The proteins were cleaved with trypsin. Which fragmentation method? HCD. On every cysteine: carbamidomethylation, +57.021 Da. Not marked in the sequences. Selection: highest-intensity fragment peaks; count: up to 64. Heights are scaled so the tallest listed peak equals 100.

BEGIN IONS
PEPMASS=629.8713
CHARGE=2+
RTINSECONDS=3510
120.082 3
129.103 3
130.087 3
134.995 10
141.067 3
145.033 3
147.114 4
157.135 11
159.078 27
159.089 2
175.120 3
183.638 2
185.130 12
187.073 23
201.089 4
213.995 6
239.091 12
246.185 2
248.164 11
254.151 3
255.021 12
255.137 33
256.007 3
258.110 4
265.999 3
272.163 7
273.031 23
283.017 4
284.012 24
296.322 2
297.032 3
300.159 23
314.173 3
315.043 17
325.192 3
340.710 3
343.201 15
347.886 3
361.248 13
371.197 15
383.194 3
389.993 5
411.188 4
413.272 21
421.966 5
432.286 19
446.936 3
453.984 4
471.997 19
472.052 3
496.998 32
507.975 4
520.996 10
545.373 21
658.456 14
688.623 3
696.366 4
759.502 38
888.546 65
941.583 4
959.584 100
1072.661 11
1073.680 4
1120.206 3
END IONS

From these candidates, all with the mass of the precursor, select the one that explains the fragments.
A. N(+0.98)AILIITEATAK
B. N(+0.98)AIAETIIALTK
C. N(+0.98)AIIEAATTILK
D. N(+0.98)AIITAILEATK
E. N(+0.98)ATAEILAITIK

B; N(+0.98)AIAETIIALTK.

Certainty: 99%
Peaks accounted for: y1 = 147.114, y2 = 248.164, y3 = 361.248, y4 = 432.286, y5 = 545.373, y6 = 658.456, y7 = 759.502, y8 = 888.546, y9 = 959.584, b2 = 187.073, b3 = 300.159, b4 = 371.197, y1-18 = 129.103, y1-17 = 130.087, y9-18 = 941.583, b7-18 = 696.366, a2 = 159.078, a3 = 272.163, a4 = 343.201, AI-28 internal = 157.135, AI internal = 185.130, AE internal = 201.089, IAE internal = 314.173